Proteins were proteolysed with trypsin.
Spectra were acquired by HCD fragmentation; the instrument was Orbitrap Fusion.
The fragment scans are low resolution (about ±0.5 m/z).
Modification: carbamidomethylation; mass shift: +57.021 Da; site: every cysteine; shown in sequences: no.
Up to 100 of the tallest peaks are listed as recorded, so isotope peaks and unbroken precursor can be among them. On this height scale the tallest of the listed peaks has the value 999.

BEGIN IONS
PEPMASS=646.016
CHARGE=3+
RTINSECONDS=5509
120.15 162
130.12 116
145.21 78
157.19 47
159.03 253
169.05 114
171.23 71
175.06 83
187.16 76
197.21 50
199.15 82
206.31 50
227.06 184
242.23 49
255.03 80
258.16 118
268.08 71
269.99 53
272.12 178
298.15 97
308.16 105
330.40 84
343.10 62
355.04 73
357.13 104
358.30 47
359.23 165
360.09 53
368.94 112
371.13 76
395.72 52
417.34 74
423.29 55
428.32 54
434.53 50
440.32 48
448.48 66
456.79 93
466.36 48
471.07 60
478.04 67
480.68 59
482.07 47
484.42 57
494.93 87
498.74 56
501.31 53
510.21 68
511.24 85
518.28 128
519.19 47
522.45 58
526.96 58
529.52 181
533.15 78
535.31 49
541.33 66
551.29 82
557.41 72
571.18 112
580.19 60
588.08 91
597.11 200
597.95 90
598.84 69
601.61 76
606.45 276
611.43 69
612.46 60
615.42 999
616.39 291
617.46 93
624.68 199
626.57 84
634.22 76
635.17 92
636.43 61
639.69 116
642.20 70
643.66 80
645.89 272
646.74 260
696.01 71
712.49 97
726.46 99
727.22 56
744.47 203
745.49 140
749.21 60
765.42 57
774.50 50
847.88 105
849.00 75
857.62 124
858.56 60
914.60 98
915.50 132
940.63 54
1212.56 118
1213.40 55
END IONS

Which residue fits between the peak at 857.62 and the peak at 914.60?
Spacing 56.98 -> glycine (G), residue mass 57.02.

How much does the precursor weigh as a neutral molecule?
In daltons, 1935.026, from (m/z − 1.00728) × 3.

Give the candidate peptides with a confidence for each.
TAWVAPVPEAGLEPFVPR (prob. 99%)

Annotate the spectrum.
120.15 → immonium F
145.21 → a2
157.19 → y1-H2O
159.03 → immonium W
175.06 → y1
272.12 → y2
359.23 → b3
360.09 → b3 isotope
440.32 → b4-H2O
511.24 → b5-H2O
518.28 → y4
519.19 → y4 isotope
529.52 → b5
588.08 → b12-H2O 2+
597.11 → b12 2+
606.45 → y11 2+
615.42 → y5
616.39 → y5 isotope
626.57 → b6
726.46 → y6-H2O
744.47 → y6
857.62 → y7
858.56 → y7 isotope
914.60 → y8

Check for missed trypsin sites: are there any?
No site was missed.

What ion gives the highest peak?
The identity of the m/z 615.42 peak is y5: the last 5 residues (PFVPR), charge 1+.

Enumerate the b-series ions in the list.
b3, b5, b6 and b12.